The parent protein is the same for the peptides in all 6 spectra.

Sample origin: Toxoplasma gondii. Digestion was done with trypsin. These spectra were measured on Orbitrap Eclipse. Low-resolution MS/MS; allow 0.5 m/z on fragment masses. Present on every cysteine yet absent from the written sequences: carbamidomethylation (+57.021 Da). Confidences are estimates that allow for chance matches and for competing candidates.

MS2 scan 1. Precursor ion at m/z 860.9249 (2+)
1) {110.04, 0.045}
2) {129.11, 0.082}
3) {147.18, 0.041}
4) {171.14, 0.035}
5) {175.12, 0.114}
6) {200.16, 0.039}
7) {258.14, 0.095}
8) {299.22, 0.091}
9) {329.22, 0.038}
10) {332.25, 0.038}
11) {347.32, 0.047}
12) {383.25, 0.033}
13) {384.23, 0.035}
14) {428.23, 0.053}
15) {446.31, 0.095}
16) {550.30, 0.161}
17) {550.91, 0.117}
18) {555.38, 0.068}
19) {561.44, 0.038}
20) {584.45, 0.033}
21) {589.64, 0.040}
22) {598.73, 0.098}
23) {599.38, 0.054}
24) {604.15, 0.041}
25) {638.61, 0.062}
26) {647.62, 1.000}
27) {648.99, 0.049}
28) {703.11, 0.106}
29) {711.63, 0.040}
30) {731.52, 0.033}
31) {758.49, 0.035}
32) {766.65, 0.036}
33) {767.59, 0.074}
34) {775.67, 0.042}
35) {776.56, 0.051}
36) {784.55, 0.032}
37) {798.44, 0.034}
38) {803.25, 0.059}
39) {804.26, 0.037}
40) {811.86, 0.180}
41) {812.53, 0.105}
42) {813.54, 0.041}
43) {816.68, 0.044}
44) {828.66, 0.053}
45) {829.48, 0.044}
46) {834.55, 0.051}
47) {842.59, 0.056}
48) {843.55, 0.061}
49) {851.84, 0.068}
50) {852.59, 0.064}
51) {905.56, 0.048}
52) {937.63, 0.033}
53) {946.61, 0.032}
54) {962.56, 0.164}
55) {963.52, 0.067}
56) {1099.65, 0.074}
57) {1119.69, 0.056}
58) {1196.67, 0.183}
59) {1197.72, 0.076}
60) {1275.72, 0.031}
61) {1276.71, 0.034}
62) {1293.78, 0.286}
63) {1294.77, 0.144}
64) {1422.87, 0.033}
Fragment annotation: y1+ +R 175.12 | y5+ 561.44 | y7+ +CL 834.55 | y8+ +A 905.56 | y9+ +G 962.56 | y10+ +H 1099.65 | y10++ 550.30 | y11+ +P 1196.67 | y11++ 598.73 | y12+ +P 1293.78 | y12++ 647.62 | y13+ +E 1422.87 | y15++ +AQ 811.86 | b2+ +VA 171.14 | b3+ +Q 299.22 | b4+ +E 428.23 | y12-H2O+ 1275.72 | y12-NH3+ 1276.71 | y13-H2O++ 703.11 | b8-H2O+ 798.44 | a7+ 731.52 | imm. H 110.04 | y9+ isotope 963.52 | y11+ isotope 1197.72 | y12+ isotope 1294.77
Hits:
  VAQEPPHGACLALSDR (prob. 99%)

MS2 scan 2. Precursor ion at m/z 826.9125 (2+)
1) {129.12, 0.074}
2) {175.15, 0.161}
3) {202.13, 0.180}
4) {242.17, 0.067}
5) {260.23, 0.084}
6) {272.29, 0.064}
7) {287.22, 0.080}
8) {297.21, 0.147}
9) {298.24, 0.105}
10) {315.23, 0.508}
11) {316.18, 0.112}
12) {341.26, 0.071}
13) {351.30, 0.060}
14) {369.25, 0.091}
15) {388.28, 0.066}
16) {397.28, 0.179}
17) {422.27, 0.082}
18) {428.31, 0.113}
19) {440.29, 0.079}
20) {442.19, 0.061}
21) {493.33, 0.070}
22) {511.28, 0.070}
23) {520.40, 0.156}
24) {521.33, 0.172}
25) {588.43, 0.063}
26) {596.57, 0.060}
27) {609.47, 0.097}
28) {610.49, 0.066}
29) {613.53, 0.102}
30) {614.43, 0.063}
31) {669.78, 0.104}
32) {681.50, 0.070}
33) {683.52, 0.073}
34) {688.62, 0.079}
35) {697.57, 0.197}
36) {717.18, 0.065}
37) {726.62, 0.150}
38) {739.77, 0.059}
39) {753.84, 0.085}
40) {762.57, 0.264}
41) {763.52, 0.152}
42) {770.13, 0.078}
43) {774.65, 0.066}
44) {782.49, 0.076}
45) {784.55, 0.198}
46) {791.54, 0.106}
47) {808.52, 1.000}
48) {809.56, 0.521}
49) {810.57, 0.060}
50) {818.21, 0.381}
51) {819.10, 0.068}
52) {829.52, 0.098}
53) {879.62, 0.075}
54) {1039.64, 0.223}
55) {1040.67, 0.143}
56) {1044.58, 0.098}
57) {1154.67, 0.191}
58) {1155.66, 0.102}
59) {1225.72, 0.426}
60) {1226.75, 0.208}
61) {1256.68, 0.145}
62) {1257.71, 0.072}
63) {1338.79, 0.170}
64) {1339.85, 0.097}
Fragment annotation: y2+ +LK 260.23 | y3+ +H 397.28 | y5+ +PD 609.47 | y8+ +GGR 879.62 | y8++ 440.29 | y9+ +C 1039.64 | y9++ 520.40 | y10+ +D 1154.67 | y11+ +A 1225.72 | y11++ 613.53 | y12+ +I 1338.79 | y13++ +L 726.62 | y14++ +S 770.13 | b2+ +NS 202.13 | b3+ +L 315.23 | b4+ +I 428.31 | b6+ +AD 614.43 | b10+ 1044.58 | b12+ +PD 1256.68 | b13++ +H 697.57 | y1-H2O+ 129.12 | b3-H2O+ 297.21 | a3+ 287.22 | prec-H2O++ 818.21 | y9+ isotope 1040.67 | y10+ isotope 1155.66 | y11+ isotope 1226.75 | b12+ isotope 1257.71 | y12+ isotope 1339.85
Hits:
  NSLIADCGGRPDHLK (prob. 99%)

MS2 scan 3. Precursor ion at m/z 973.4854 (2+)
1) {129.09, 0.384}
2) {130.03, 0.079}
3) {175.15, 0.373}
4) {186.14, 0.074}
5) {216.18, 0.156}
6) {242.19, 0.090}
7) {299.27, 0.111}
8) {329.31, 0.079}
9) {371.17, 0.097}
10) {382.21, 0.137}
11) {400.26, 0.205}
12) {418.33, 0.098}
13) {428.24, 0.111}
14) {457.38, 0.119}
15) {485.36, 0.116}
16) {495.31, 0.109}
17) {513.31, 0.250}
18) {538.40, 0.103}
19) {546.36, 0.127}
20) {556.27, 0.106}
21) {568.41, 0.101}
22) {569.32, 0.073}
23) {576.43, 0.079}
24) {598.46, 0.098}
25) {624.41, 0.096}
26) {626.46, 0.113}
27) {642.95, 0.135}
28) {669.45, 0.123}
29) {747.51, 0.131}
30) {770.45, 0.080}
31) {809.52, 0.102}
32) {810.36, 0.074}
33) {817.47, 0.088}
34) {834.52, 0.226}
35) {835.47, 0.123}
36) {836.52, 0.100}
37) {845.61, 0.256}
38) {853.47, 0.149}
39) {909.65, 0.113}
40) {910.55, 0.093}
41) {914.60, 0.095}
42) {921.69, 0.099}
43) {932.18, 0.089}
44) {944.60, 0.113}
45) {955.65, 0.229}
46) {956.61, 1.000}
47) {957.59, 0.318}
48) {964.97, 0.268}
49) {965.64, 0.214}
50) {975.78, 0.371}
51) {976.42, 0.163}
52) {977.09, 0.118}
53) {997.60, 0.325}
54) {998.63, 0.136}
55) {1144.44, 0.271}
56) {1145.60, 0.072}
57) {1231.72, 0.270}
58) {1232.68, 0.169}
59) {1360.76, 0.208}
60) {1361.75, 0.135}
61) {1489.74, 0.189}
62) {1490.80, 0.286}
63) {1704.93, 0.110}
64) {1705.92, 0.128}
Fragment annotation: y1+ +R 175.15 | y5+ 576.43 | y7+ +GN 747.51 | y8+ +S 834.52 | y9+ +Y 997.60 | y11+ +SF 1231.72 | y12+ +E 1360.76 | y13+ +E 1489.74 | y14++ +K 809.52 | y15+ +S 1704.93 | y16++ +I 909.65 | b2+ +KI 242.19 | b3+ +S 329.31 | b4+ +K 457.38 | y8-NH3+ 817.47 | b5-H2O+ 568.41 | y8+ isotope 835.47 | y9+ isotope 998.63 | y11+ isotope 1232.68 | y12+ isotope 1361.75 | y15+ isotope 1705.92
Hits:
  KISKEESFYSGNSNSLR (prob. 99%)

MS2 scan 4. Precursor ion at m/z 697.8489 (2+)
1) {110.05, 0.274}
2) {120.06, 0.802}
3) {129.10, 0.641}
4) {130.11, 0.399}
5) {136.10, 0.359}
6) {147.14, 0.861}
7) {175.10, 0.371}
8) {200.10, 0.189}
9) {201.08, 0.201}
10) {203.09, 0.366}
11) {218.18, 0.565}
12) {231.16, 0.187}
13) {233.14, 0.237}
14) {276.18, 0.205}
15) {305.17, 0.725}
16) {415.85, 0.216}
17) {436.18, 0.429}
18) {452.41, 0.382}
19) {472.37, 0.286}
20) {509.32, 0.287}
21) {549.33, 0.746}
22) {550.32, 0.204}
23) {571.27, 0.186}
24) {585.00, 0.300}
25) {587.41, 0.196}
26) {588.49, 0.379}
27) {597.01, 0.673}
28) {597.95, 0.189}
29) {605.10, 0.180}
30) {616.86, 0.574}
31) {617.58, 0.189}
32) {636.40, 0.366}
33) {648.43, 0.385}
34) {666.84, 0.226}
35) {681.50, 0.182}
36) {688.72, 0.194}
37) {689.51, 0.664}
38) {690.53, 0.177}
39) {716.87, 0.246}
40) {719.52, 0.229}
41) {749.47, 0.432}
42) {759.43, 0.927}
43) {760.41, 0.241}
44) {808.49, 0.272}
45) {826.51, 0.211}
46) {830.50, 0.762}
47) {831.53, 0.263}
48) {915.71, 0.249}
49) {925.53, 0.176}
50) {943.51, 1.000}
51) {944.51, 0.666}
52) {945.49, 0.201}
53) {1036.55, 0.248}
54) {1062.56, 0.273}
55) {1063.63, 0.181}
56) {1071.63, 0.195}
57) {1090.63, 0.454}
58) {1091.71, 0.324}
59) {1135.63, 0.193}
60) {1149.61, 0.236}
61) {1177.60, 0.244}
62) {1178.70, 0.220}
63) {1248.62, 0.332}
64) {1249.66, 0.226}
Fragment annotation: y1+ +K 147.14 | y2+ +A 218.18 | y3+ +S 305.17 | y4+ +F 452.41 | y6+ +AL 636.40 | y8+ +GD 808.49 | y10+ +VE 1036.55 | y11++ +R 597.01 | b2+ +SD 203.09 | b5+ +RVE 587.41 | b7+ +GD 759.43 | b8+ +A 830.50 | b8++ 415.85 | b9+ +L 943.51 | b9++ 472.37 | b10+ +F 1090.63 | b11+ +S 1177.60 | b12+ +A 1248.62 | y1-H2O+ 129.10 | y2-H2O+ 200.10 | y2-NH3+ 201.08 | b9-H2O+ 925.53 | a2+ 175.10 | a10+ 1062.56 | a11+ 1149.61 | prec-H2O++ 688.72 | imm. F 120.06 | b7+ isotope 760.41 | b8+ isotope 831.53 | b9+ isotope 944.51 | b10+ isotope 1091.71 | b11+ isotope 1178.70 | b12+ isotope 1249.66
Hits:
  SDRVEGDALFSAK (prob. 99%)

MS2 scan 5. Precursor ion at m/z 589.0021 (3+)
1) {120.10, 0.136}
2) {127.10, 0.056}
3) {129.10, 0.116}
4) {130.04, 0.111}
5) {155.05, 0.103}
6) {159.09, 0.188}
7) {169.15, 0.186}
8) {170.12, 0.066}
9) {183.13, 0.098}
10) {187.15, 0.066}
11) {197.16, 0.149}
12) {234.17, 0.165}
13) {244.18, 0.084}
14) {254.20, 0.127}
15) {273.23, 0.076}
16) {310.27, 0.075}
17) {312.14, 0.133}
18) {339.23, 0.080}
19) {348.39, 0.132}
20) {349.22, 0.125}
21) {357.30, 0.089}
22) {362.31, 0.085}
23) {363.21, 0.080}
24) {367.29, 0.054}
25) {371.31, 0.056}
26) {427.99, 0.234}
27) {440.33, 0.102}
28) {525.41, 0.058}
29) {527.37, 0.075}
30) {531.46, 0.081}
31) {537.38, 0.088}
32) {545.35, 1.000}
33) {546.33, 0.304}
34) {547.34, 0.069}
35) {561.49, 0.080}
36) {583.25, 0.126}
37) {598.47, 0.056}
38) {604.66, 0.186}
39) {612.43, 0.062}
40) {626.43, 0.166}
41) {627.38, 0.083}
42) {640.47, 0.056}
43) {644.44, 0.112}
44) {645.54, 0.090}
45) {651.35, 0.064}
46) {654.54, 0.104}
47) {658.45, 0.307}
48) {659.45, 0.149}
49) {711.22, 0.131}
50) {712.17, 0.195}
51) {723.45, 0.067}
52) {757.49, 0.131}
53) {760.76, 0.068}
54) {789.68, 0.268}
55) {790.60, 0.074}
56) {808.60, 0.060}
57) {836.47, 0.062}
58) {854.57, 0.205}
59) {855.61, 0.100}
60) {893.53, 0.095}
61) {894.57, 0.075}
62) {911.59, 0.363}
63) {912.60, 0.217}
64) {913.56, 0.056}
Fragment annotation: y2+ +SK 234.17 | y3+ +D 349.22 | y5+ +PV 545.35 | y5++ 273.23 | y6+ +I 658.45 | y7+ +V 757.49 | y11++ 561.49 | y12++ +W 654.54 | y13++ +L 711.22 | b5+ 644.44 | b6++ +P 371.31 | y5-H2O+ 527.37 | y6-H2O+ 640.47 | b4-H2O+ 440.33 | b5-H2O+ 626.43 | b6-H2O+ 723.45 | y8++ or b7++ 427.99 | y8+ or b7+ 854.57 | b8-H2O+ or y9-H2O+ 893.53 | y9+ or b8+ 911.59 | prec-H2O+++ 583.25 | imm. W 159.09 | y5+ isotope 546.33
Hits:
  ESKLWPLGPVIPVDSK (prob. 99%)

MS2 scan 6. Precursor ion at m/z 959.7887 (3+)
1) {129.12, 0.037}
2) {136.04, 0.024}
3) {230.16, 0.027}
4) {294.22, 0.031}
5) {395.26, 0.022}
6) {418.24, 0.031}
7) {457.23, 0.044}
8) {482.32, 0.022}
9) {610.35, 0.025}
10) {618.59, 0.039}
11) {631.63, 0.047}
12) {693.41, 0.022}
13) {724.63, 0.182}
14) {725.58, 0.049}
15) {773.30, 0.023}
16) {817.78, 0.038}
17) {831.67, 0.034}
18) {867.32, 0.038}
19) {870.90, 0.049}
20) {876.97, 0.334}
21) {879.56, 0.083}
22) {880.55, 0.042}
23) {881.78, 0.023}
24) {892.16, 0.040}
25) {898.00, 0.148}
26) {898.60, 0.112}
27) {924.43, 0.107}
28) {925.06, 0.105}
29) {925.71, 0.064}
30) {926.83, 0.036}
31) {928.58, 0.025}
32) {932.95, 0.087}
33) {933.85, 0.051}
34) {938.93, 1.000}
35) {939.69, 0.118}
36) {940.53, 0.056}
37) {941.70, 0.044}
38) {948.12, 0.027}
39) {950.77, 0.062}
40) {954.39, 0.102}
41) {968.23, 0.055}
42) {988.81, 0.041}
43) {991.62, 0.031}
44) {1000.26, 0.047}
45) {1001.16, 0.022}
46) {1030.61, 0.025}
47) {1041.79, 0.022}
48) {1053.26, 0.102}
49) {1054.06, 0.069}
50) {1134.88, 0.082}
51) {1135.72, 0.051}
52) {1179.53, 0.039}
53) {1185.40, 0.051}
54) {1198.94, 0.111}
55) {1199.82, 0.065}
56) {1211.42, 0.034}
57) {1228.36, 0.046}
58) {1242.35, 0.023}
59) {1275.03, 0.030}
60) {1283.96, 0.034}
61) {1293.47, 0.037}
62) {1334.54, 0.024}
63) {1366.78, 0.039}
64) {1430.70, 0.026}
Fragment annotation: y2+ +M[Oxidation]K 294.22 | y3+ +T 395.26 | y4+ +S 482.32 | y5+ +Q 610.35 | y8+ +QEY 1030.61 | y16++ 1000.26 | y22+++ 898.00 | b4+ 457.23 | b8+ 879.56 | b13++ 724.63 | b16++ +WVD 924.43 | b18++ +QE 1053.26 | b19++ +Y 1134.88 | b20++ +Q 1198.94 | b21++ +S 1242.35 | y1-H2O+ 129.12 | imm. Y 136.04 | b8+ isotope 880.55
Hits:
  ADNRPPLDLSRPDWVDQEYQSTM[Oxidation]K (prob. 99%)

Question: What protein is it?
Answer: Endonuclease/exonuclease/phosphatase family protein (TGME49_293190, A0A125YFF2).

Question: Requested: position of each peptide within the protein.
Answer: VAQEPPHGACLALSDR (61-76), SDRVEGDALFSAK (169-181), KISKEESFYSGNSNSLR (250-266), ESKLWPLGPVIPVDSK (398-413), ADNRPPLDLSRPDWVDQEYQSTMK (544-567), NSLIADCGGRPDHLK (663-677).

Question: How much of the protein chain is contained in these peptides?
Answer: 15% (101 of 682 residues).